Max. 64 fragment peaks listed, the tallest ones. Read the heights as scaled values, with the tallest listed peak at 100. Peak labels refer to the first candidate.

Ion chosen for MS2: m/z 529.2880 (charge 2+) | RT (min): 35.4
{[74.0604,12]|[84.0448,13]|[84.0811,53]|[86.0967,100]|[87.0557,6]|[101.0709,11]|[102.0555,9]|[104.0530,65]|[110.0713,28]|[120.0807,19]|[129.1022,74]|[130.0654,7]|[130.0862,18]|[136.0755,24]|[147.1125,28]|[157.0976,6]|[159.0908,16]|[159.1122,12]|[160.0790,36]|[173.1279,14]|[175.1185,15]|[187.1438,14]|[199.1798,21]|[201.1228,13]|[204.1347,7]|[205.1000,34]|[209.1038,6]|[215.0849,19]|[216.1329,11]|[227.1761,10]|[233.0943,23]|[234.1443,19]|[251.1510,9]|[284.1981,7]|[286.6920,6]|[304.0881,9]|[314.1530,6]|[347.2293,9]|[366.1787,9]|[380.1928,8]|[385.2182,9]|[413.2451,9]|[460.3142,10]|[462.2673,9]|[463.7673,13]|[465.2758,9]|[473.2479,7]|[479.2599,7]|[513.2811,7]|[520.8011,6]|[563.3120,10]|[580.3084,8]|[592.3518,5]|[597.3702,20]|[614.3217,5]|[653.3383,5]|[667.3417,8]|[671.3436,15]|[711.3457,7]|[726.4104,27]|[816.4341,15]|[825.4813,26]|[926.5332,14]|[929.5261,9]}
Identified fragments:
ion	m/z
immonium T	74.0604
immonium E-H2O	84.0448
immonium K-NH3	84.0811
immonium L/I	86.0967
immonium E	102.0555
immonium M	104.0530
immonium H	110.0713
y(1)-H2O	129.1022
y(1)-NH3	130.0862
y(1)	147.1125
TV-CO internal	173.1279
LL-CO internal	199.1798
TV internal	201.1228
a(2)	205.1000
b(2)-H2O	215.0849
y(2)-H2O	216.1329
LL internal	227.1761
b(2)	233.0943
y(2)	234.1443
HL internal	251.1510
b(3)-H2O	314.1530
y(3)	347.2293
VEH internal	366.1787
EHL internal	380.1928
y(7)^2	413.2451
y(4)	460.3142
y(8)^2	463.7673
VEHL internal	479.2599
y(5)	597.3702
b(6)	711.3457
y(6)	726.4104
y(7)	825.4813
y(8)	926.5332
Top hit: MTVEHLLSK
Probability: 85%
Next best: MTVEHLISK, probability 15%
These differ only by I and L, which have the same mass.
Elemental formula: C46H80N12O14S
Share of listed intensity explained: 69%
Measured neutral mass: 1056.561 Da
Order not shown by the fragments: none

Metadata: The biological source of the sample is Maribacter sp. MAR_2009_72. Conditions of this sample: strain: MAR_2009_72 (DSM 29384); material: cells; medium: HaHa_100V with 0.3 g/L casamino acids; treatment: galactose; dose: 2 g/L; time: harvest at OD600 0.25. Enzyme: trypsin. Instrument and fragmentation method: Q Exactive HF, HCD.